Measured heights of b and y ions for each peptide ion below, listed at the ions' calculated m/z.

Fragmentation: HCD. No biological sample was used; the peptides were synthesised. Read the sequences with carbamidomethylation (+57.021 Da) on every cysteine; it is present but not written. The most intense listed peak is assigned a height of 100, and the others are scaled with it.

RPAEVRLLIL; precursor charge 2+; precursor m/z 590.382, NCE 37
132.10, 13% "y(1)"; 245.19, 14% "y(2)"; 254.16, 6% "b(2)"; 355.21, 22% "b(6)++"; 411.75, 6% "b(7)++"; 454.24, 18% "b(4)"; 468.29, 25% "b(8)++"; 512.33, 5% "y(9)++"; 524.83, 18% "b(9)++"; 553.31, 11% "b(5)";
726.52, 29% "y(6)"; 855.57, 12% "y(7)"; 926.60, 22% "y(8)"; 1023.66, 100% "y(9)"

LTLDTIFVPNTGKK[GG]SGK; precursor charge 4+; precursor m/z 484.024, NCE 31
147.11, 2% "y(1)"; 204.13, 1% "y(2)"; 215.14, 7% "b(2)"; 291.17, 1% "y(3)"; 344.19, 4% "y(9)+++"; 410.24, 1% "y(7)++"; 443.25, 4% "b(4)"; 467.26, 5% "y(8)++"; 515.79, 100% "y(9)++"; 533.30, 2% "y(4)";
544.30, 11% "b(5)"; 565.32, 12% "y(10)++"; 638.85, 10% "y(11)++"; 657.38, 3% "b(6)"; 718.42, 3% "y(6)"; 804.45, 1% "b(7)"; 819.47, 6% "y(7)"; 933.51, 4% "y(8)"; 1030.56, 11% "y(9)"

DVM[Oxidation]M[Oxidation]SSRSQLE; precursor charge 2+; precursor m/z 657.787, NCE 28
148.06, 37% "y(1)"; 215.10, 30% "b(2)"; 261.14, 82% "y(2)"; 362.14, 58% "b(3)"; 389.20, 3% "y(3)"; 420.17, 8% "b(7)++"; 463.69, 8% "b(8)++"; 476.24, 4% "y(4)"; 477.22, 30% "y(8)++"; 509.17, 13% "b(4)";
527.72, 48% "b(9)++"; 550.74, 100% "y(9)++"; 584.26, 26% "b(10)++"; 596.21, 3% "b(5)"; 600.27, 6% "y(10)++"; 632.34, 17% "y(5)"; 683.24, 1% "b(6)"; 719.37, 33% "y(6)"; 806.40, 57% "y(7)"; 839.34, 16% "b(7)";
926.37, 10% "b(8)"; 953.44, 53% "y(8)"; 1054.43, 56% "b(9)"; 1100.47, 19% "y(9)"; 1167.51, 8% "b(10)"

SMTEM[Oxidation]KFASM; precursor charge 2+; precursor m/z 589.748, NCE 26
150.06, 59% "y(1)"; 219.08, 61% "b(2)"; 237.09, 100% "y(2)"; 308.13, 7% "y(3)"; 320.13, 19% "b(3)"; 430.19, 2% "y(7)++"; 436.19, 2% "b(7)++"; 449.17, 4% "b(4)"; 455.20, 2% "y(4)"; 471.71, 26% "b(8)++";
480.71, 71% "y(8)++"; 546.23, 10% "y(9)++"; 583.29, 22% "y(5)"; 596.21, 6% "b(5)"; 730.33, 45% "y(6)"; 859.37, 35% "y(7)"; 871.37, 15% "b(7)"; 942.41, 69% "b(8)"; 960.42, 100% "y(8)"; 1029.44, 23% "b(9)"

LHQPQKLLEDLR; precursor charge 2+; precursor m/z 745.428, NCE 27
175.12, 4% "y(1)"; 251.15, 59% "b(2)"; 288.20, 56% "y(2)"; 379.21, 71% "b(3)"; 403.23, 3% "y(3)"; 532.27, 2% "y(4)"; 556.33, 3% "y(9)++"; 620.36, 11% "y(10)++"; 645.36, 4% "y(5)"; 688.89, 18% "y(11)++";
732.42, 1% "b(6)"; 758.44, 6% "y(6)"; 845.50, 2% "b(7)"; 886.54, 3% "y(7)"; 958.58, 1% "b(8)"; 1014.59, 2% "y(8)"; 1087.63, 2% "b(9)"; 1111.65, 100% "y(9)"; 1202.65, 26% "b(10)"; 1239.71, 23% "y(10)"

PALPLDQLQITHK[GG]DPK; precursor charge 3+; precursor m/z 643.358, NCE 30
147.11, 9% "y(1)"; 169.10, 89% "b(2)"; 244.17, 100% "y(2)"; 282.18, 31% "b(3)"; 359.19, 3% "y(3)"; 379.23, 3% "b(4)"; 601.33, 4% "y(4)"; 607.34, 3% "b(6)"; 661.36, 2% "y(10)++"; 718.88, 8% "y(11)++";
735.40, 5% "b(7)"; 738.39, 7% "y(5)"; 775.42, 7% "y(12)++"; 823.95, 69% "y(13)++"; 839.44, 13% "y(6)"; 842.95, 13% "b(14)++"; 848.49, 2% "b(8)"; 880.49, 14% "y(14)++"; 916.01, 6% "y(15)++"; 952.52, 9% "y(7)";
976.55, 2% "b(9)"; 1080.58, 7% "y(8)"; 1436.75, 2% "y(11)"

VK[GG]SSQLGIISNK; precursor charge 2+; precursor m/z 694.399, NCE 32
147.11, 10% "y(1)"; 261.16, 16% "y(2)"; 342.21, 14% "b(2)"; 348.19, 41% "y(3)"; 407.72, 2% "b(7)++"; 429.25, 9% "b(3)"; 461.27, 37% "y(4)"; 516.28, 2% "b(4)"; 574.36, 4% "y(5)"; 631.38, 29% "y(6)";
644.34, 4% "b(5)"; 644.86, 17% "y(11)++"; 744.46, 17% "y(7)"; 757.42, 5% "b(6)"; 814.44, 9% "b(7)"; 872.52, 6% "y(8)"; 927.53, 12% "b(8)"; 959.55, 23% "y(9)"; 1040.61, 6% "b(9)"; 1046.58, 100% "y(10)";
1288.72, 3% "y(11)"